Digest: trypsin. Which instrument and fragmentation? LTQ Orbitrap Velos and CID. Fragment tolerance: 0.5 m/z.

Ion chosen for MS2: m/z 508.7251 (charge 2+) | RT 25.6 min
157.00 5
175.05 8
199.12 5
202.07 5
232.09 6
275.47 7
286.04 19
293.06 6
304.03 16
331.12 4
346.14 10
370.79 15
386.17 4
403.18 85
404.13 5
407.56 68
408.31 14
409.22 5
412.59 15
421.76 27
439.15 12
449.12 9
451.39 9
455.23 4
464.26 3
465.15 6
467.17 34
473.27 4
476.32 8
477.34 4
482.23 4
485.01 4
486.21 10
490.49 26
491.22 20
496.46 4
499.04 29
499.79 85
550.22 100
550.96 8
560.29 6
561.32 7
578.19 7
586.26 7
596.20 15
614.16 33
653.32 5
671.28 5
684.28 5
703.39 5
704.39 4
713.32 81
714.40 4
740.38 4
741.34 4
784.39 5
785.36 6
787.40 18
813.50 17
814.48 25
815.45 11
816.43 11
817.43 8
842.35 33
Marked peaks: y(4)++ (202.07); y(2) (232.09); b(3)-H2O (286.04); b(3) (304.03); y(3) (346.14); y(4)-NH3 (386.17); y(4) (403.18); y(4) M+1 (404.13); y(7)++ (421.76); a(4) (439.15); b(4)-H2O (449.12); y(8)++ (465.15); b(4) (467.17); precursor-H2O++ (499.79); y(5) (550.22); a(5) (586.26); b(5)-H2O (596.20); b(5) (614.16); b(6)-H2O (653.32); b(6) (671.28); y(6) (713.32); y(6) M+1 (714.40); b(7) (785.36); y(7) (842.35)
Best candidate: SSEYFGNGR - high
Mods: none | Formula: C43H61N13O16 | Precursor error: -0.3 ppm | Bonds covered: 7 of 8 | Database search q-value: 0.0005 | Stretches of unproven order: G8-R9